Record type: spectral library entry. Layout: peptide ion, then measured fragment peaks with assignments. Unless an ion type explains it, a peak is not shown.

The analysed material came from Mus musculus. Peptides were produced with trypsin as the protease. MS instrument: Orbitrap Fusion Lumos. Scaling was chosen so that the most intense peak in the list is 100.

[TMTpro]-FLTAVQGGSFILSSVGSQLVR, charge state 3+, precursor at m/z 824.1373
#1 120.081 (rel. 33) Imm-F
#2 175.119 (rel. 21) y1
#3 228.134 (rel. 7) int. VQ
#4 273.118 (rel. 6) int. GSQ
#5 274.187 (rel. 6) y2
#6 305.214 (rel. 11) whole tag
#7 452.282 (rel. 16) b1
#8 565.366 (rel. 16) b2
#9 602.361 (rel. 10) y5
#10 648.403 (rel. 17) b3-H2O
#11 659.383 (rel. 33) y6
#12 666.414 (rel. 32) b3
#13 719.440 (rel. 36) b4-H2O
#14 737.451 (rel. 100) b4
#15 758.451 (rel. 18) y7
#16 808.524 (rel. 6) a5
#17 836.519 (rel. 84) b5
#18 845.484 (rel. 28) y8
#19 914.502 (rel. 5) y9-H2O
#20 932.514 (rel. 65) y9
#21 964.577 (rel. 19) b6
#22 1021.599 (rel. 19) b7
#23 1045.598 (rel. 63) y10
#24 1078.620 (rel. 11) b8
#25 1147.640 (rel. 18) b9-H2O
#26 1158.682 (rel. 25) y11
#27 1165.650 (rel. 11) b9
#28 1305.750 (rel. 7) y12
#29 1506.821 (rel. 11) y15
Match confidence: 0.99

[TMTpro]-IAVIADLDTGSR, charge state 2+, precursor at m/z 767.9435
#1 158.092 (rel. 8) y1-NH3
#2 175.119 (rel. 31) y1
#3 300.155 (rel. 8) int. IAD
#4 305.214 (rel. 50) whole tag
#5 390.303 (rel. 25) a1
#6 403.194 (rel. 9) y4-NH3
#7 418.298 (rel. 43) b1
#8 420.220 (rel. 100) y4
#9 489.335 (rel. 27) b2
#10 588.404 (rel. 30) b3
#11 648.331 (rel. 61) y6
#12 701.489 (rel. 9) b4
#13 1117.582 (rel. 25) y11
Match confidence: 0.99

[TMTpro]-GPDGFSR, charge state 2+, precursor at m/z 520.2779
#1 112.087 (rel. 8) Imm-R-NH3
#2 120.081 (rel. 27) Imm-F
#3 158.092 (rel. 17) y1-NH3
#4 175.119 (rel. 45) y1
#5 245.124 (rel. 14) y2-NH3
#6 262.151 (rel. 6) y2
#7 270.108 (rel. 19) int. PDG
#8 305.214 (rel. 27) whole tag
#9 362.236 (rel. 12) b1
#10 448.230 (rel. 7) y4-H2O
#11 466.241 (rel. 100) y4
#12 574.315 (rel. 13) b3
#13 631.337 (rel. 14) b4
Match confidence: 0.95

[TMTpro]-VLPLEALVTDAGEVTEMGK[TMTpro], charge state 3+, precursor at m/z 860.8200
#1 201.123 (rel. 8) int. VT
#2 305.214 (rel. 17) whole tag
#3 340.188 (rel. 17) int. PLE
#4 404.282 (rel. 25) b1
#5 451.320 (rel. 42) y1
#6 508.341 (rel. 33) y2
#7 517.366 (rel. 58) b2
#8 614.419 (rel. 17) b3
#9 639.381 (rel. 23) y3
#10 727.503 (rel. 31) b4
#11 768.424 (rel. 7) y4
#12 856.546 (rel. 75) b5
#13 869.470 (rel. 20) y5
#14 927.582 (rel. 100) b6
#15 1040.666 (rel. 38) b7
#16 1139.734 (rel. 15) b8
Match confidence: 0.99

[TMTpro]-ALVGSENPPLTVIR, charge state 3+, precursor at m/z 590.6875
#1 175.119 (rel. 26) y1
#2 305.214 (rel. 45) whole tag
#3 348.257 (rel. 12) a1
#4 376.251 (rel. 67) b1
#5 488.319 (rel. 17) y4
#6 489.336 (rel. 100) b2
#7 588.404 (rel. 35) b3
#8 601.403 (rel. 15) y5
#9 645.425 (rel. 26) b4
#10 698.456 (rel. 92) y6
#11 714.446 (rel. 16) b5-H2O
#12 732.458 (rel. 14) b5
#13 795.509 (rel. 84) y7
#14 909.551 (rel. 14) y8
Match confidence: 0.99